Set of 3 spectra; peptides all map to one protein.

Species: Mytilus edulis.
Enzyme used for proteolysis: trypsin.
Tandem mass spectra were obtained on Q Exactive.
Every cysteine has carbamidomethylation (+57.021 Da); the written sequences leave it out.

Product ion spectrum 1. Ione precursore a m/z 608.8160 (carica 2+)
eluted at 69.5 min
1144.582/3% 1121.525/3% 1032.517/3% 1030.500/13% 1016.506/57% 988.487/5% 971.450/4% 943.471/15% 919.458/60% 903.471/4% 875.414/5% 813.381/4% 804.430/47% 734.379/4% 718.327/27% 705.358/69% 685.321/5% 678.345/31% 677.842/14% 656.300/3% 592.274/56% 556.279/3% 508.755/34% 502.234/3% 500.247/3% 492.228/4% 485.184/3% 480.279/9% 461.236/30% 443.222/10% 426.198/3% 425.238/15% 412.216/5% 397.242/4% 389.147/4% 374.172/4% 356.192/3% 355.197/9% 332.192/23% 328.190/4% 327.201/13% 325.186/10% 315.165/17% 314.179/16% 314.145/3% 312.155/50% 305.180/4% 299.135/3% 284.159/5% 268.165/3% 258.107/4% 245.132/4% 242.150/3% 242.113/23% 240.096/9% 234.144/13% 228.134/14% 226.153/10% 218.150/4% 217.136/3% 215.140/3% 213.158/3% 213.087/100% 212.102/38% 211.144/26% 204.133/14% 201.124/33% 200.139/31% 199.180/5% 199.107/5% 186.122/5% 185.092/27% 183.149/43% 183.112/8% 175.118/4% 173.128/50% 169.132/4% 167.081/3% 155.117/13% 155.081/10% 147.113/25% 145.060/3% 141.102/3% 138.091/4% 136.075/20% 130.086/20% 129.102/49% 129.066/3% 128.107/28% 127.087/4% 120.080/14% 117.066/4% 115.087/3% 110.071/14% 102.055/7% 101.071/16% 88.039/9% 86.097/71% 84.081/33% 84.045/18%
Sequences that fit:
1. VTPDVLMEQGK - 99%
Peaks accounted for: 84.045 Imm-E-18, 84.081 Imm-K-17, 86.097 Imm-L/I, 88.039 Imm-D, 101.071 Imm-Q, 102.055 Imm-E, 129.102 y1-18, 130.086 y1-17, 147.113 y1, 173.128 a2, 183.112 b2-18, 186.122 y2-18, 201.124 b2, 204.133 y2, 312.155 int(PDV), 315.165 y3-17, 332.192 y3, 374.172 int(LME), 389.147 int(MEQ), 425.238 int(PDVL), 443.222 y4-18, 461.236 y4, 500.247 y9-17^2, 502.234 int(LMEQ), 508.755 y9^2, 556.279 int(PDVLM), 592.274 y5, 685.321 int(PDVLME), 705.358 y6, 804.430 y7, 919.458 y8, 1016.506 y9

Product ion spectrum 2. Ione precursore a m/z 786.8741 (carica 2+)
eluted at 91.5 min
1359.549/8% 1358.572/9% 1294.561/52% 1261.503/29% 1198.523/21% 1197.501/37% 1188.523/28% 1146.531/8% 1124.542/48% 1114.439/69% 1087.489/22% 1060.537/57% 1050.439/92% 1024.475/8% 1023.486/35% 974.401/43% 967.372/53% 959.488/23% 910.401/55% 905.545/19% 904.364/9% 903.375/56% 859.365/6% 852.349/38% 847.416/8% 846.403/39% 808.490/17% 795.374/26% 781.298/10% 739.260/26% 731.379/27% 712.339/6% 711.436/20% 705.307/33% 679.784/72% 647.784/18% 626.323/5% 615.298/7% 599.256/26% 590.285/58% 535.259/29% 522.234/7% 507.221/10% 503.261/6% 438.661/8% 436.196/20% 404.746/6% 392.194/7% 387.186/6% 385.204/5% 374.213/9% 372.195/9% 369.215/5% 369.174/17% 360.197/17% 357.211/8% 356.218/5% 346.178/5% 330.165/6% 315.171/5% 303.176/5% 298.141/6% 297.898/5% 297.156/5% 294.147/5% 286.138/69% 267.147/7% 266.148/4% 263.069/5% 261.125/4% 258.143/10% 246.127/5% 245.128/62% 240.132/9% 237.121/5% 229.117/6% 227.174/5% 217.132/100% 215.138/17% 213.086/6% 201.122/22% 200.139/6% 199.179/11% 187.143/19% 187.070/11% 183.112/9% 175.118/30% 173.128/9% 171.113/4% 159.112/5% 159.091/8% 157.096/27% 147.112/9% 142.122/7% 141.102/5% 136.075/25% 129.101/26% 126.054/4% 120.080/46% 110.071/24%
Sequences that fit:
1. VGEVTLDM(+15.99)IYGGM(+15.99)R - 99%
Peaks accounted for: 129.101 a2, 136.075 Imm-Y, 157.096 b2, 175.118 y1, 258.143 a3, 286.138 b3, 357.211 a4, 372.195 y4-64, 385.204 b4, 436.196 y4, 535.259 y5-64, 599.256 y5, 712.339 y6, 795.374 y7-64, 910.401 y8-64, 974.401 y8, 1023.486 y9-64, 1087.489 y9, 1188.523 y10
Looks chimeric with: LTPFFDM(+15.99)DSEAQR/2 at m/z 786.85, with 215.138 b2, 303.176 y2, 374.213 y3, 590.285 y5, 705.307 y6, 852.349 y7, 967.372 y8, 1114.439 y9, 1261.503 y10

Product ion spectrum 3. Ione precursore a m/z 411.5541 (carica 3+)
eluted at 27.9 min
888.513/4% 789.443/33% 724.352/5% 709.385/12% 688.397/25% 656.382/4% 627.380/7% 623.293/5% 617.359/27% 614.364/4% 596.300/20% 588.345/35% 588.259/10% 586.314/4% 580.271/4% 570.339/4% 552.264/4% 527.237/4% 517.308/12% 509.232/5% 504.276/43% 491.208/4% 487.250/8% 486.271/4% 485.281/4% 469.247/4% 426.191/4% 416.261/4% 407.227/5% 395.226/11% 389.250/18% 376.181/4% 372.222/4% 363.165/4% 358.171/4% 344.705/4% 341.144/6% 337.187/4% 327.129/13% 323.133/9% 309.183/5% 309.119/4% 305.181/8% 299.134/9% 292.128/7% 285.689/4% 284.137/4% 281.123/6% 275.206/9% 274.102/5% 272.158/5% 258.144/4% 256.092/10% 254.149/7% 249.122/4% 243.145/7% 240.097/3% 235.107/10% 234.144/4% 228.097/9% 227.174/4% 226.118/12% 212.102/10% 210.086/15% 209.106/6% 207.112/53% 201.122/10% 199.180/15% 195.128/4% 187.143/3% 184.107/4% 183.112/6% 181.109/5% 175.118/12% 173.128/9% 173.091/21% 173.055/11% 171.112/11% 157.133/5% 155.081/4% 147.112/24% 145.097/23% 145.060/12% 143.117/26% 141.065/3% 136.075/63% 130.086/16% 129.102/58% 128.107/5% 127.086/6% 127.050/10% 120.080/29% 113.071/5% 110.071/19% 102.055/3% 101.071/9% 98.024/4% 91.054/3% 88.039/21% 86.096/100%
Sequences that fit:
1. DGTAVTAIDNKK - 99%
Peaks accounted for: 86.096 Imm-L/I, 88.039 a1, 129.102 y1-18, 130.086 y1-17, 145.060 a2, 147.112 y1, 173.055 b2, 195.128 y3^2, 254.149 int(TAV-18), 256.092 b3-18, 272.158 int(TAV), 274.102 b3, 275.206 y2, 309.183 y5^2, 327.129 b4-18, 344.705 y6^2, 358.171 int(DNK), 372.222 y3-17, 389.250 y3, 395.226 y7^2, 486.271 y4-18, 487.250 y4-17, 504.276 y4, 617.359 y5, 688.397 y6, 789.443 y7, 888.513 y8

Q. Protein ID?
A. Citrate synthase (MEDL_8294, A0A8S3QET5).

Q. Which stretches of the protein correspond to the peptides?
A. VGEVTLDMIYGGMR (62-75), DGTAVTAIDNKK (227-238), VTPDVLMEQGK (387-397).

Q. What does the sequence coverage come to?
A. Residues covered: 37; residues in the protein: 469; coverage: 8%.